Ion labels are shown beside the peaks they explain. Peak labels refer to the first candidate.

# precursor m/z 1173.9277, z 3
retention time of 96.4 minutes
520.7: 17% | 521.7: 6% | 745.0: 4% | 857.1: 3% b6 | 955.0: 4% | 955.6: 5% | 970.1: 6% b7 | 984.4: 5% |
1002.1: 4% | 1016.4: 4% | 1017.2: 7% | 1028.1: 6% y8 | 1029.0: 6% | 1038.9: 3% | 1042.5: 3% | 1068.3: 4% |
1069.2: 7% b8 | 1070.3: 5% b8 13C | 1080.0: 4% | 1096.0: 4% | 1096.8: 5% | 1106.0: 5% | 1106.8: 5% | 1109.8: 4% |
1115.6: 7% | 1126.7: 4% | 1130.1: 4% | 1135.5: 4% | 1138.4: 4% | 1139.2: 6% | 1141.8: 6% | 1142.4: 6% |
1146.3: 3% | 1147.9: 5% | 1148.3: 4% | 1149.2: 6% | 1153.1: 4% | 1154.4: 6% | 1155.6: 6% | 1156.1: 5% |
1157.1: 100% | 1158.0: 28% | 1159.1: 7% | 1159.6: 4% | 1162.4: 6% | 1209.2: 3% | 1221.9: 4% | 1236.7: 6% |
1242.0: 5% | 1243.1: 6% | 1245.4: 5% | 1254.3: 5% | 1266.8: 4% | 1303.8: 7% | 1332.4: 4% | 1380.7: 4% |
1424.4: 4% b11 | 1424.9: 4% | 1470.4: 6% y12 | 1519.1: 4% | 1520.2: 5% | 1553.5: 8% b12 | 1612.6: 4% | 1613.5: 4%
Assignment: [+229.1629]-QTGDLILVQNLEGPQTLEVDVDMSEYLDR
P(correct): 90%
Precursor error: -1.2 ppm; Explained intensity: 10%; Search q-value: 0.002; Taxon: Homo sapiens; Residues whose order the peaks leave open: Q1-I6, Q9-L11, G13-L17, E18-V21, D22-R29

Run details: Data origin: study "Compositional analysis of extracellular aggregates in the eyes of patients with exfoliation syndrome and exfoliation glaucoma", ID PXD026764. The material is from Homo sapiens. Recorded for this sample: material: lens capsule; fraction: 21% acetonitrile elution step. Protein digestion was performed with trypsin. Measured on Orbitrap Fusion (CID). Expect fragment mass errors of up to 0.5 m/z.